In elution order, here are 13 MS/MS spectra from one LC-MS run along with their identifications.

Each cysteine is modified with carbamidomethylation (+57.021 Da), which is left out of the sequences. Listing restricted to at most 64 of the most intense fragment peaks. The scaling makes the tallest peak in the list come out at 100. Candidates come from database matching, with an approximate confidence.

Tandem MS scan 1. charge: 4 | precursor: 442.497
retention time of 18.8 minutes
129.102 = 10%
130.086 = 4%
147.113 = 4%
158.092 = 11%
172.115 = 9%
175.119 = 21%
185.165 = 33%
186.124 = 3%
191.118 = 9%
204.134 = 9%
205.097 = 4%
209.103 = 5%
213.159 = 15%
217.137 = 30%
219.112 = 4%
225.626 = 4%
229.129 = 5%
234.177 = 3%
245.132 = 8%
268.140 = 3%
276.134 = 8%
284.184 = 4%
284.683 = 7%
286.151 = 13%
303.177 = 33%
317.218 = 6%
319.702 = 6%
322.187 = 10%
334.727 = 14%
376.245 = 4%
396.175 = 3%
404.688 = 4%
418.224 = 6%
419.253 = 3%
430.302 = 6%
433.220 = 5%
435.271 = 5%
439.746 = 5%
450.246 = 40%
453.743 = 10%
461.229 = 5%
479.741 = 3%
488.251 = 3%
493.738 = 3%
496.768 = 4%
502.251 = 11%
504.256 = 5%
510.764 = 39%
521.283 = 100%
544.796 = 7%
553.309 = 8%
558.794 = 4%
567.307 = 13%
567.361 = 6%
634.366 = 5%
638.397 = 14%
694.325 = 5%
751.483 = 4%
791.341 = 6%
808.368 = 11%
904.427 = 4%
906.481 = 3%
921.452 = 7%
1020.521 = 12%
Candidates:
  LVKEHNNANIIAFGAR [99%]
Molecular formula: C78H127N25O22; Organism: Roseburia intestinalis
Ion assignments: 158.092 (y_1-NH3), 175.119 (y_1), 185.165 (a_2), 191.118 (internal-AF-CO), 205.097 (internal-FG), 213.159 (b_2), 219.112 (internal-AF), 225.626 (y_4^2), 229.129 (y_2-NH3), 276.134 (internal-AFG), 286.151 (y_3-NH3), 303.177 (y_3), 418.224 (b_7^2), 433.220 (y_4-NH3), 450.246 (y_4), 453.743 (b_8^2), 502.251 (b_9-NH3^2), 504.256 (y_5-NH3), 510.764 (b_9^2), 521.283 (y_5), 558.794 (b_10-NH3^2), 567.307 (b_10^2), 634.366 (y_6), 906.481 (b_8), 1020.521 (b_9)

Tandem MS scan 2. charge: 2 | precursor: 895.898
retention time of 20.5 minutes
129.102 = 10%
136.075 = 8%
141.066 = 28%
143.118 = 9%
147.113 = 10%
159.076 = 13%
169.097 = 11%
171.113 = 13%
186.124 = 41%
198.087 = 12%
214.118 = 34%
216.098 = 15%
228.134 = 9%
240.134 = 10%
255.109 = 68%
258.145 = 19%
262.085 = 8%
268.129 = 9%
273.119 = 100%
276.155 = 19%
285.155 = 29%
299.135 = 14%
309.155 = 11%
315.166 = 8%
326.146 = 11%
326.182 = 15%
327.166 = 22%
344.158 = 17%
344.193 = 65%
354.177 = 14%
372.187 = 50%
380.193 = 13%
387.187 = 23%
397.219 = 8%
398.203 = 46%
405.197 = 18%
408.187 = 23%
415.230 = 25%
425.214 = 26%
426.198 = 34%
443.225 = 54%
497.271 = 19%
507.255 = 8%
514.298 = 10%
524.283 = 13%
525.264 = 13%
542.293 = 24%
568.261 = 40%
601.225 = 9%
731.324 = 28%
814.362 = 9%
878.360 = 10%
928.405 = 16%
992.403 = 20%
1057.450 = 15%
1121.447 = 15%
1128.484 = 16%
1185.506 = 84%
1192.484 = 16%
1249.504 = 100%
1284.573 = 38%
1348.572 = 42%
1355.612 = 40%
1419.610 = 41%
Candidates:
  GTNVAVGAENM[Oxidation]YYEEK [99%]
Molecular formula: C76H115N19O29S; Organism: Roseburia intestinalis
Ion assignments: 129.102 (y_1-H2O), 136.075 (Y immonium), 141.066 (b_2-H2O), 143.118 (internal-VA-CO), 147.113 (y_1), 159.076 (b_2), 171.113 (internal-VA), 186.124 (internal-NV-CO), 198.087 (internal-TN-H2O), 214.118 (internal-NV), 216.098 (internal-TN), 228.134 (internal-AVG), 255.109 (b_3-H2O), 258.145 (y_2-H2O), 262.085 (internal-NM[Oxidation]), 273.119 (b_3), 276.155 (y_2), 285.155 (internal-NVA), 315.166 (internal-TNV), 344.193 (a_4), 354.177 (b_4-H2O), 372.187 (b_4), 387.187 (y_3-H2O), 405.197 (y_3), 415.230 (a_5), 425.214 (b_5-H2O), 426.198 (b_5-NH3), 443.225 (b_5), 514.298 (a_6), 524.283 (b_6-H2O), 525.264 (b_6-NH3), 542.293 (b_6), 568.261 (y_4), 731.324 (y_5), 814.362 (y_6-CH4SO), 878.360 (y_6), 928.405 (y_7-CH4SO), 992.403 (y_7), 1057.450 (y_8-CH4SO), 1121.447 (y_8), 1128.484 (y_9-CH4SO), 1185.506 (y_10-CH4SO), 1192.484 (y_9), 1249.504 (y_10), 1284.573 (y_11-CH4SO), 1348.572 (y_11), 1355.612 (y_12-CH4SO), 1419.610 (y_12)

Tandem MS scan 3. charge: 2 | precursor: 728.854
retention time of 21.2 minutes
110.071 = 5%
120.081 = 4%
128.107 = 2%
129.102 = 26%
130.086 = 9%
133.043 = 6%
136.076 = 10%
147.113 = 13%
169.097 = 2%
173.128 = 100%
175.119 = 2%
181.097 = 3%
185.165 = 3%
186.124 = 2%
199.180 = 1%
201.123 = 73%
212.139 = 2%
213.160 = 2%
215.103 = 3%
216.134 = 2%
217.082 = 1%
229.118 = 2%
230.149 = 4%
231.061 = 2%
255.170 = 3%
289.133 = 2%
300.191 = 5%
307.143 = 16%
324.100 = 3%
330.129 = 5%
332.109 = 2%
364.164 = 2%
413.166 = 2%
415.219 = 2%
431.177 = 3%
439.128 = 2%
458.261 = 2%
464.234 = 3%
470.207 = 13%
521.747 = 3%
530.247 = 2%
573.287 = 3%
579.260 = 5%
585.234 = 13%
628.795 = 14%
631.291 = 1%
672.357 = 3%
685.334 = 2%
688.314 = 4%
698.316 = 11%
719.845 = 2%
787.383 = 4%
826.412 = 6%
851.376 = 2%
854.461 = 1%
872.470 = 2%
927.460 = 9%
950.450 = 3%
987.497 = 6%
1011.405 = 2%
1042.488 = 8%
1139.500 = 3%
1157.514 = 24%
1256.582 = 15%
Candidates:
  SLVDDTKIDYCK [99%]
Molecular formula: C62H101N15O23S; Organism: Roseburia intestinalis
Ion assignments: 129.102 (y_1-H2O), 130.086 (y_1-NH3), 133.043 (C(cam) immonium), 136.076 (Y immonium), 147.113 (y_1), 173.128 (a_2), 185.165 (internal-LV-CO), 201.123 (b_2), 212.139 (internal-TK-H2O), 213.160 (internal-LV), 215.103 (internal-VD), 217.082 (internal-DT), 229.118 (internal-ID), 230.149 (internal-TK), 231.061 (internal-DD), 289.133 (y_2-H2O), 300.191 (b_3), 307.143 (y_2), 324.100 (internal-YC), 330.129 (internal-VDD), 332.109 (internal-DDT), 415.219 (b_4), 431.177 (internal-VDDT), 439.128 (internal-DYC), 458.261 (internal-DTKI), 464.234 (y_7^2), 470.207 (y_3), 521.747 (y_8^2), 530.247 (b_5), 579.260 (y_9^2), 585.234 (y_4), 628.795 (y_10^2), 631.291 (b_6), 685.334 (y_11^2), 698.316 (y_5), 719.845 (precursor-H2O^2), 826.412 (y_6), 854.461 (b_8-H2O), 872.470 (b_8), 927.460 (y_7), 987.497 (b_9), 1042.488 (y_8), 1139.500 (y_9-H2O), 1157.514 (y_9), 1256.582 (y_10)

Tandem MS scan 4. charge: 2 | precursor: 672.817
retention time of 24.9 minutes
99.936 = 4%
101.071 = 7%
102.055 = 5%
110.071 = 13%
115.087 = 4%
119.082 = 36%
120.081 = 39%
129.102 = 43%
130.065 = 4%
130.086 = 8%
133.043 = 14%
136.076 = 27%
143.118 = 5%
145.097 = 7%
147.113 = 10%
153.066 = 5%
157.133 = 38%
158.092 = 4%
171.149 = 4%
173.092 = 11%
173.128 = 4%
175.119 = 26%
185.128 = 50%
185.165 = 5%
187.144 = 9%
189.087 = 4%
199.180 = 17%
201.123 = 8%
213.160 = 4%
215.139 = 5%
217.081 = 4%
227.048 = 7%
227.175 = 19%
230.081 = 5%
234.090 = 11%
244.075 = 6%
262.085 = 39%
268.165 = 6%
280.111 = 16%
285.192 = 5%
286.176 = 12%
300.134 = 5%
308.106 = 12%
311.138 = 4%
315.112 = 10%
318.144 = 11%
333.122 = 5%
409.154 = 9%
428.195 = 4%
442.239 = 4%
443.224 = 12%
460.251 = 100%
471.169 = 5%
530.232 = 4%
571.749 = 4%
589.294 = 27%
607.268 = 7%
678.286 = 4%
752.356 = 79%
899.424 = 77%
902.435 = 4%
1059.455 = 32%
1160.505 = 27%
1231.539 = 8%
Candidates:
  LATCFYEPSTR [99%]
Molecular formula: C59H89N15O19S; Organism: Roseburia intestinalis
Ion assignments: 102.055 (E immonium), 120.081 (F immonium), 133.043 (C(cam) immonium), 136.076 (Y immonium), 145.097 (internal-AT-CO), 157.133 (a_2), 158.092 (y_1-NH3), 173.092 (internal-AT), 175.119 (y_1), 185.128 (b_2), 189.087 (internal-ST), 234.090 (internal-TC-CO), 244.075 (internal-TC-H2O), 262.085 (internal-TC), 268.165 (b_3-H2O), 280.111 (internal-CF-CO), 286.176 (b_3), 308.106 (internal-CF), 311.138 (internal-FY), 315.112 (internal-ATC-H2O), 333.122 (internal-ATC), 409.154 (internal-TCF), 428.195 (b_4-H2O), 442.239 (y_4-H2O), 443.224 (y_4-NH3), 460.251 (y_4), 471.169 (internal-CFY), 530.232 (y_8^2), 571.749 (y_9-H2O^2), 589.294 (y_5), 607.268 (y_10-H2O^2), 752.356 (y_6), 899.424 (y_7), 1059.455 (y_8), 1160.505 (y_9), 1231.539 (y_10)

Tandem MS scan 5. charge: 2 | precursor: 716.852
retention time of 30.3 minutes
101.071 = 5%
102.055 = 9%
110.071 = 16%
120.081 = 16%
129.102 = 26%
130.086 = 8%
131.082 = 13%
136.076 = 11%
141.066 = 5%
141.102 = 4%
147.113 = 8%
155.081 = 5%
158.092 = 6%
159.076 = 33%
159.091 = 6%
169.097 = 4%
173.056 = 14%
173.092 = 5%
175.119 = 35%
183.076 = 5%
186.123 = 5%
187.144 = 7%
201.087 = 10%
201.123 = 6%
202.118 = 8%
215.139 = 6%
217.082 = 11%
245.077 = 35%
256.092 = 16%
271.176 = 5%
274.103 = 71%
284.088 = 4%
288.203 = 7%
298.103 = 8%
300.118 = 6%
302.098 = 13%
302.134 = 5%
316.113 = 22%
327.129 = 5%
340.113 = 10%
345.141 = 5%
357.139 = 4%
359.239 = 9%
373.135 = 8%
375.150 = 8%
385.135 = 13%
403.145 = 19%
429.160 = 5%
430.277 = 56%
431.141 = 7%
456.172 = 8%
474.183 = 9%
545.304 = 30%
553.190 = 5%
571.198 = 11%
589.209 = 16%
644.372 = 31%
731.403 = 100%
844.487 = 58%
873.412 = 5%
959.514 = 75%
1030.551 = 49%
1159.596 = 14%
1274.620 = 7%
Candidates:
  TGDEADLSVDAALR [99%]
Molecular formula: C58H97N17O25
Ion assignments: 102.055 (E immonium), 131.082 (a_2), 141.066 (b_2-H2O), 158.092 (y_1-NH3), 159.076 (b_2), 173.056 (internal-GD), 173.092 (internal-EA-CO), 175.119 (y_1), 183.076 (internal-EA-H2O), 201.087 (internal-EA), 201.123 (internal-LS), 217.082 (internal-DE-CO), 245.077 (internal-DE), 256.092 (b_3-H2O), 271.176 (y_2-NH3), 274.103 (b_3), 284.088 (internal-GDE-H2O), 288.203 (y_2), 298.103 (internal-DEA-H2O), 302.098 (internal-GDE), 302.134 (internal-SVD), 316.113 (internal-DEA), 359.239 (y_3), 373.135 (internal-GDEA), 375.150 (a_4), 385.135 (b_4-H2O), 403.145 (b_4), 430.277 (y_4), 431.141 (internal-DEAD), 456.172 (b_5-H2O), 474.183 (b_5), 545.304 (y_5), 571.198 (b_6-H2O), 589.209 (b_6), 644.372 (y_6), 731.403 (y_7), 844.487 (y_8), 959.514 (y_9), 1030.551 (y_10), 1159.596 (y_11), 1274.620 (y_12)

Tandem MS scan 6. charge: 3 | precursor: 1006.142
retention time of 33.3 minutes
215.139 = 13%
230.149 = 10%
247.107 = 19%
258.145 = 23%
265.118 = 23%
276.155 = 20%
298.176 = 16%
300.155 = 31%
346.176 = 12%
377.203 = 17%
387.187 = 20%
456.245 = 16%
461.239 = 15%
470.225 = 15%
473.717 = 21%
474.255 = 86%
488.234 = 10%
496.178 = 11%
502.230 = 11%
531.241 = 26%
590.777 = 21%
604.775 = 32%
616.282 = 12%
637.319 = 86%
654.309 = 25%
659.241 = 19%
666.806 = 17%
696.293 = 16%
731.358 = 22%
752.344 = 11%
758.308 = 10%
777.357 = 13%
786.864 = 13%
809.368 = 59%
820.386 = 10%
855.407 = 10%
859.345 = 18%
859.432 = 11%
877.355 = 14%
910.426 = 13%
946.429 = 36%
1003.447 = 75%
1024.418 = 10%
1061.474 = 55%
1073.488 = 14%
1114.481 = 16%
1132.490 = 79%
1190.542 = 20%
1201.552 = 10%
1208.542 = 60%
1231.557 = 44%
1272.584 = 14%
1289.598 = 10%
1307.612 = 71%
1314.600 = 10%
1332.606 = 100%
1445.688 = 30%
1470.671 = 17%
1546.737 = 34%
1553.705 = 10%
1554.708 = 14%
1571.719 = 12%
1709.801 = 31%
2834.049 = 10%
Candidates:
  ALDSTKDQSDFVYTITVEGHGDYPTEK [99%]
Molecular formula: C132H198N32O49
Ion assignments: 215.139 (internal-TI), 230.149 (internal-TK), 247.107 (internal-YT-H2O), 258.145 (y_2-H2O), 265.118 (internal-YT), 276.155 (y_2), 300.155 (b_3), 377.203 (y_3), 387.187 (b_4), 456.245 (y_4-H2O), 470.225 (b_5-H2O), 473.717 (y_8^2), 474.255 (y_4), 488.234 (b_5), 502.230 (y_9^2), 531.241 (b_10^2), 604.775 (b_11^2), 616.282 (y_11^2), 637.319 (y_5), 654.309 (b_12^2), 666.806 (y_12^2), 731.358 (b_7), 752.344 (y_6), 777.357 (b_14-H2O^2), 809.368 (y_7), 855.407 (y_15^2), 1003.447 (y_9), 1061.474 (b_10), 1114.481 (y_10-H2O), 1132.490 (y_10), 1190.542 (b_22^2), 1208.542 (b_11), 1231.557 (y_11), 1289.598 (b_12-H2O), 1307.612 (b_12), 1314.600 (y_12-H2O), 1332.606 (y_12), 1445.688 (y_13), 1470.671 (b_13), 1546.737 (y_14), 1553.705 (b_14-H2O), 1554.708 (b_14-NH3), 1571.719 (b_14), 1709.801 (y_15)

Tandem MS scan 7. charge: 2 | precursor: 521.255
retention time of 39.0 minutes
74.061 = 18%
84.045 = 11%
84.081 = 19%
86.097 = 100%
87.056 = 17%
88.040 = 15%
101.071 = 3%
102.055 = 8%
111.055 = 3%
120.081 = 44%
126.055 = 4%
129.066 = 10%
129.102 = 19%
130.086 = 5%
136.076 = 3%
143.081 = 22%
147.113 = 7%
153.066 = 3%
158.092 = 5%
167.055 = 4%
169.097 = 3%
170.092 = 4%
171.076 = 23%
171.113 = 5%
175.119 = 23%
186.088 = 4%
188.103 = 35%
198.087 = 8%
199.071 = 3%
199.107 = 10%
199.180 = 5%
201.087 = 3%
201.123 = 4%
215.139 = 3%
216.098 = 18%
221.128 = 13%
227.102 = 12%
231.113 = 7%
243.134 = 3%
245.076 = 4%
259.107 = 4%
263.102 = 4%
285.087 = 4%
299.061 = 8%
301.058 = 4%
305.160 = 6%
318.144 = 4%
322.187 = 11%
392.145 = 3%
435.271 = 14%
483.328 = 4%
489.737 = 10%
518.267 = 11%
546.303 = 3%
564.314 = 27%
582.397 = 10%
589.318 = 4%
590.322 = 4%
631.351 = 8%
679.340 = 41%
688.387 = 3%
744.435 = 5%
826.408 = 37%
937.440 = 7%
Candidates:
  NTFDELFR [99%]
Molecular formula: C47H68N12O15; Organism: Roseburia intestinalis
Ion assignments: 74.061 (T immonium), 84.045 (E-H2O immonium), 86.097 (L/I immonium), 87.056 (a_1), 88.040 (D immonium), 102.055 (E immonium), 120.081 (F immonium), 158.092 (y_1-NH3), 175.119 (y_1), 188.103 (a_2), 198.087 (b_2-H2O), 199.071 (b_2-NH3), 215.139 (internal-EL-CO), 216.098 (b_2), 243.134 (internal-EL), 245.076 (internal-DE), 263.102 (internal-FD), 305.160 (y_2-NH3), 322.187 (y_2), 392.145 (internal-FDE), 435.271 (y_3), 546.303 (y_4-H2O), 564.314 (y_4), 679.340 (y_5), 826.408 (y_6)

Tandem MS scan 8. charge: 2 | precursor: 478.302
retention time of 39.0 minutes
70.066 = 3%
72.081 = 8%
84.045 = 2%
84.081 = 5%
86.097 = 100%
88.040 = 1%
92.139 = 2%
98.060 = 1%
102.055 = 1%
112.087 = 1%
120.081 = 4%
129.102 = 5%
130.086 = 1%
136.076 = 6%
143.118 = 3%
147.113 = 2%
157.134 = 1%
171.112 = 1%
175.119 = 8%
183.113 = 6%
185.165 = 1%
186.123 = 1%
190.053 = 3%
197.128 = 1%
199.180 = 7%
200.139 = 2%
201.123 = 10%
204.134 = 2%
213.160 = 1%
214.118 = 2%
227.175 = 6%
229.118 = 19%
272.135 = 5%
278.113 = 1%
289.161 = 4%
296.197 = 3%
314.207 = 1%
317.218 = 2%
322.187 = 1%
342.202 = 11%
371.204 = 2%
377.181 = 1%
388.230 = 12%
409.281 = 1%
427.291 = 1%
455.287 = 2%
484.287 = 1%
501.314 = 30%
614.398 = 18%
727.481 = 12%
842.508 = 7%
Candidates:
  LDLLLVNR [99%]
Molecular formula: C43H78N12O12
Ion assignments: 72.081 (V immonium), 86.097 (L/I immonium), 88.040 (D immonium), 112.087 (R-NH3 immonium), 175.119 (y_1), 185.165 (internal-LV-CO), 186.123 (internal-VN-CO), 199.180 (internal-LL-CO), 201.123 (a_2), 213.160 (internal-LV), 214.118 (internal-VN), 227.175 (internal-LL), 229.118 (b_2), 272.135 (y_2-NH3), 289.161 (y_2), 314.207 (a_3), 342.202 (b_3), 371.204 (y_3-NH3), 388.230 (y_3), 427.291 (a_4), 455.287 (b_4), 484.287 (y_4-NH3), 501.314 (y_4), 614.398 (y_5), 727.481 (y_6), 842.508 (y_7)

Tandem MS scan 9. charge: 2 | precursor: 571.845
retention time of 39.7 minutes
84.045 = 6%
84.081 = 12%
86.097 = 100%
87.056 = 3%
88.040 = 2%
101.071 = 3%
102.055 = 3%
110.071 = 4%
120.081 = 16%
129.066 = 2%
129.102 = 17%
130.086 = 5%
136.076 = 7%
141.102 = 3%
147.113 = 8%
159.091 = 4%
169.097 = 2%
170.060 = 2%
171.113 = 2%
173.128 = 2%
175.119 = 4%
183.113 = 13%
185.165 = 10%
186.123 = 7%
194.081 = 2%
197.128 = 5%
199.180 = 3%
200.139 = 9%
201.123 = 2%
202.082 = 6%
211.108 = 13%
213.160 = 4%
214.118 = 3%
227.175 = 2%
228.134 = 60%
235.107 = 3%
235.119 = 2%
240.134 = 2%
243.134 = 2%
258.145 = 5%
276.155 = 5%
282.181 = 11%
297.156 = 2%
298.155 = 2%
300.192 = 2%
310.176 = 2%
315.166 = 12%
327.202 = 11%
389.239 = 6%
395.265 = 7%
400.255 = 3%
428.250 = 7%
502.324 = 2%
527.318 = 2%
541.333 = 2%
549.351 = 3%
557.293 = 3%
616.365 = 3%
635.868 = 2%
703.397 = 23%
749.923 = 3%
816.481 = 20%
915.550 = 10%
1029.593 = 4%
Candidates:
  LNVISNLLEK [99%]
Molecular formula: C51H91N13O16; Organism: Roseburia intestinalis
Ion assignments: 84.045 (E-H2O immonium), 84.081 (K-NH3 immonium), 86.097 (L/I immonium), 87.056 (N immonium), 102.055 (E immonium), 129.102 (y_1-H2O), 130.086 (y_1-NH3), 147.113 (y_1), 173.128 (internal-IS-CO), 183.113 (internal-IS-H2O), 185.165 (internal-VI-CO), 186.123 (internal-NV-CO), 199.180 (internal-LL-CO), 200.139 (a_2), 201.123 (internal-IS), 202.082 (internal-SN), 211.108 (b_2-NH3), 213.160 (internal-VI), 214.118 (internal-NV), 227.175 (internal-LL), 228.134 (b_2), 243.134 (internal-LE), 258.145 (y_2-H2O), 276.155 (y_2), 282.181 (internal-VIS-H2O), 297.156 (internal-ISN-H2O), 300.192 (internal-VIS), 310.176 (b_3-NH3), 315.166 (internal-ISN), 327.202 (b_3), 389.239 (y_3), 428.250 (internal-ISNL), 502.324 (y_4), 527.318 (b_5), 616.365 (y_5), 703.397 (y_6), 816.481 (y_7), 915.550 (y_8), 1029.593 (y_9)

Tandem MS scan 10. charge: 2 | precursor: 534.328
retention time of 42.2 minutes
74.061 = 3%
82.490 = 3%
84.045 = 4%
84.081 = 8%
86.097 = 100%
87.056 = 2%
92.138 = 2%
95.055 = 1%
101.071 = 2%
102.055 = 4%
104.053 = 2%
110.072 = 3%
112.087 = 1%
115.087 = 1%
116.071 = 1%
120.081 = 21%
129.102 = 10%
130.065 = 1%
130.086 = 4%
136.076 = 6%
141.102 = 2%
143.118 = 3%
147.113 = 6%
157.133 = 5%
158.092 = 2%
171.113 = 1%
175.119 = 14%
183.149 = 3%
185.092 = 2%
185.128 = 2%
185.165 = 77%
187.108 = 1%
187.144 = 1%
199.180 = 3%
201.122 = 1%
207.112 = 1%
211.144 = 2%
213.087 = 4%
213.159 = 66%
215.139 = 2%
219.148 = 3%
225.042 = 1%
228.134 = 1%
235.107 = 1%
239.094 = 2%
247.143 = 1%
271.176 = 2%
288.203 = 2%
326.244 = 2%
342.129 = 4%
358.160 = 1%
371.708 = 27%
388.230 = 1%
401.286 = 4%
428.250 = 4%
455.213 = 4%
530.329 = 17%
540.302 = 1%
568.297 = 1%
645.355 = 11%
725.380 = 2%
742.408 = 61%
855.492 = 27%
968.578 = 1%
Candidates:
  VILPDELLR [99%]
Molecular formula: C49H86N12O14; Organism: Roseburia intestinalis
Ion assignments: 84.045 (E-H2O immonium), 86.097 (L/I immonium), 102.055 (E immonium), 112.087 (R-NH3 immonium), 158.092 (y_1-NH3), 175.119 (y_1), 183.149 (internal-LP-CO), 185.092 (internal-PD-CO), 185.165 (a_2), 211.144 (internal-LP), 213.087 (internal-PD), 213.159 (b_2), 271.176 (y_2-NH3), 288.203 (y_2), 326.244 (b_3), 342.129 (internal-PDE), 358.160 (internal-DEL), 371.708 (y_6^2), 401.286 (y_3), 428.250 (y_7^2), 455.213 (internal-LPDE), 530.329 (y_4), 568.297 (internal-PDELL), 645.355 (y_5), 725.380 (y_6-NH3), 742.408 (y_6), 855.492 (y_7), 968.578 (y_8)

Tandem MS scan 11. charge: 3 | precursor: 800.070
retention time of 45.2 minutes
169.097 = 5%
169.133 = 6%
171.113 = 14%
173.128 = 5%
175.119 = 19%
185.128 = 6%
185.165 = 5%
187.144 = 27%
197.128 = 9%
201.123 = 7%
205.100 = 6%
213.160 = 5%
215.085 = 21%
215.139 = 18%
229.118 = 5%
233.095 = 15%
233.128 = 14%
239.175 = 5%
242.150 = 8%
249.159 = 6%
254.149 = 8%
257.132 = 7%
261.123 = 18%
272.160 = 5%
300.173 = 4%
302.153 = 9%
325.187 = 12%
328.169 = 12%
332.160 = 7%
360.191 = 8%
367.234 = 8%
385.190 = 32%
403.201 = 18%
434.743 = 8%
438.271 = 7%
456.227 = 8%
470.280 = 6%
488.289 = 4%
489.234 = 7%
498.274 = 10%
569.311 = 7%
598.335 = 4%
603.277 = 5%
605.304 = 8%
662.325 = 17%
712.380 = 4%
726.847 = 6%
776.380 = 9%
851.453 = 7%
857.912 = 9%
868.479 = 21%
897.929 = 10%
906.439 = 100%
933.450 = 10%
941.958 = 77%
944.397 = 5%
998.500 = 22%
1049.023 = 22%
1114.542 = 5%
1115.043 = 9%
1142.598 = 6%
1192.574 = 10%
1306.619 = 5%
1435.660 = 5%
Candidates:
  GLMTIAPYVENPEDNRLYFR [99%]
Molecular formula: C108H164N28O32S; Organism: Roseburia intestinalis
Ion assignments: 169.097 (internal-AP), 171.113 (b_2), 175.119 (y_1), 185.128 (internal-IA), 187.144 (internal-TI-CO), 197.128 (internal-TI-H2O), 201.123 (internal-VE-CO), 205.100 (internal-MT-CO), 215.085 (internal-MT-H2O), 215.139 (internal-TI), 229.118 (internal-VE), 233.095 (internal-MT), 233.128 (internal-PY-CO), 261.123 (internal-PY), 302.153 (b_3), 332.160 (internal-APY), 360.191 (internal-PYV), 385.190 (b_4-H2O), 403.201 (b_4), 434.743 (y_6^2), 489.234 (internal-PYVE), 498.274 (b_5-H2O), 569.311 (b_6-H2O), 598.335 (y_4), 603.277 (internal-PYVEN), 605.304 (y_9^2), 662.325 (y_10^2), 726.847 (y_11^2), 776.380 (y_12^2), 851.453 (y_6-NH3), 857.912 (y_13^2), 868.479 (y_6), 897.929 (y_14-NH3^2), 906.439 (y_14^2), 933.450 (y_15-NH3^2), 941.958 (y_15^2), 998.500 (y_16^2), 1049.023 (y_17^2), 1114.542 (y_18^2), 1115.043 (y_18^2 isotope), 1192.574 (y_9-NH3), 1306.619 (y_10-NH3), 1435.660 (y_11-NH3)

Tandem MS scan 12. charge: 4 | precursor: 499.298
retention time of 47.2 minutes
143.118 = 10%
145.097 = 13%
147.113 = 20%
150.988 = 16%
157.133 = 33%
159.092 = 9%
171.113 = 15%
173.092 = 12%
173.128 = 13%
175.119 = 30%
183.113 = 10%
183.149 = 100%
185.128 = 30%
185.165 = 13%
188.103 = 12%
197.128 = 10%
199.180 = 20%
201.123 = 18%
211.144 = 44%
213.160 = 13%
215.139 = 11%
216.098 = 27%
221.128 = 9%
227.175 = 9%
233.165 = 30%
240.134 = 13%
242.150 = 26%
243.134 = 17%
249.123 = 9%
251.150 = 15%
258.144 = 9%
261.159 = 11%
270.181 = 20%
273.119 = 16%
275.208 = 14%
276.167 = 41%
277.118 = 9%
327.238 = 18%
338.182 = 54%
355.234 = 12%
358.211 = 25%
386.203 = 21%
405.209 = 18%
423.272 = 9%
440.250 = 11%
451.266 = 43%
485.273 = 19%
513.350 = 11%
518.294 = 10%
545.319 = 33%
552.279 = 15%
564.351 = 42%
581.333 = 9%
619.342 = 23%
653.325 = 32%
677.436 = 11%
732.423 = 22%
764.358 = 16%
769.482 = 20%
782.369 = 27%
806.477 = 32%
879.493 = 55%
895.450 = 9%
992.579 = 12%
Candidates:
  SLHLILEVPIFLTNEKK [99%]
Molecular formula: C94H156N22O25; Organism: Roseburia intestinalis
Ion assignments: 147.113 (y_1), 173.128 (a_2), 183.113 (b_2-H2O), 201.123 (b_2), 275.208 (y_2), 338.182 (b_3), 358.211 (internal-PIF), 423.272 (a_4), 440.250 (y_7^2), 451.266 (b_4), 518.294 (y_4), 545.319 (y_9^2), 564.351 (b_5), 619.342 (y_5), 677.436 (b_6), 732.423 (y_6), 806.477 (b_7), 879.493 (y_7), 992.579 (y_8)
Probably mixed in: NTGLVIIETFETR [z=3] - 175.119 (y_1), 216.098 (b_2), 273.119 (b_3), 276.167 (y_2), 386.203 (b_4), 405.209 (y_3), 485.273 (b_5), 552.279 (y_4), 653.325 (y_5), 782.369 (y_6), 895.450 (y_7)

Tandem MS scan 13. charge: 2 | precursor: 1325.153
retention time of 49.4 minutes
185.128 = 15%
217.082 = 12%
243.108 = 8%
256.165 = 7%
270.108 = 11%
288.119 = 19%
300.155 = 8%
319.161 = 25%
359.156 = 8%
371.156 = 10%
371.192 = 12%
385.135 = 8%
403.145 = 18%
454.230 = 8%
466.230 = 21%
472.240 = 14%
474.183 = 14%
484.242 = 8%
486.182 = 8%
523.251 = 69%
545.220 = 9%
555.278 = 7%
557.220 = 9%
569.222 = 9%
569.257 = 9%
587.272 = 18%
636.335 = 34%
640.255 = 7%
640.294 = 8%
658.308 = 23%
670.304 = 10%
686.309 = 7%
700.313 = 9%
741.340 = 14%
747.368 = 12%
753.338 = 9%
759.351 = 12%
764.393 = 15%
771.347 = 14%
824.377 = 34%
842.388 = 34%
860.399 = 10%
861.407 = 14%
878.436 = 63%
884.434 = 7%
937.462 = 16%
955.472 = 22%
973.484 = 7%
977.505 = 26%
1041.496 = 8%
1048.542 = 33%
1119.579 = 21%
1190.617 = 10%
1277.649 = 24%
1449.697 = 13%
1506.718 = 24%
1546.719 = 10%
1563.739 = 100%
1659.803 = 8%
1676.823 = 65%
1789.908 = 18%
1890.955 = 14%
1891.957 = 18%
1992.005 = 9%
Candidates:
  ALADTDATTIIGGGDSAAAVNQLGFGDK [99%]
Molecular formula: C112H181N31O43; Organism: Roseburia intestinalis
Ion assignments: 185.128 (b_2), 217.082 (internal-DT), 243.108 (internal-NQ), 256.165 (b_3), 270.108 (internal-ADT-H2O), 288.119 (internal-ADT), 300.155 (internal-LAD), 319.161 (y_3), 371.192 (b_4), 403.145 (internal-ADTD), 454.230 (b_5-H2O), 466.230 (y_4), 472.240 (b_5), 523.251 (y_5), 569.257 (b_6-H2O), 587.272 (b_6), 636.335 (y_6), 640.294 (b_7-H2O), 658.308 (b_7), 741.340 (b_8-H2O), 747.368 (y_7-NH3), 759.351 (b_8), 764.393 (y_7), 842.388 (b_9-H2O), 860.399 (b_9), 861.407 (y_8-NH3), 878.436 (y_8), 937.462 (y_20-NH3^2), 955.472 (b_10-H2O), 973.484 (b_10), 977.505 (y_9), 1048.542 (y_10), 1119.579 (y_11), 1190.617 (y_12), 1277.649 (y_13), 1449.697 (y_15), 1506.718 (y_16), 1546.719 (y_17-NH3), 1563.739 (y_17), 1659.803 (y_18-NH3), 1676.823 (y_18), 1789.908 (y_19), 1890.955 (y_20), 1891.957 (y_20 isotope), 1992.005 (y_21)

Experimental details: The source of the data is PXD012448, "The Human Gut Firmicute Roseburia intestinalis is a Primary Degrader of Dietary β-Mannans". Taxon: Roseburia intestinalis L1-82. The study asks how the gut Firmicute Roseburia intestinalis degrades dietary β-mannans. Cultures grown on YCFA with glucose or acetylated galactoglucomannan (AcGGM) as sole carbon source were compared by label-free proteomics of gel-fractionated proteins. Sample conditions: strain: L1-82; genome: PRJNA30005; medium: YCFA with 0.5% glucose; time: mid-exponential phase. Peptides were generated by digestion with trypsin. How were the spectra acquired? On Q Exactive, using HCD.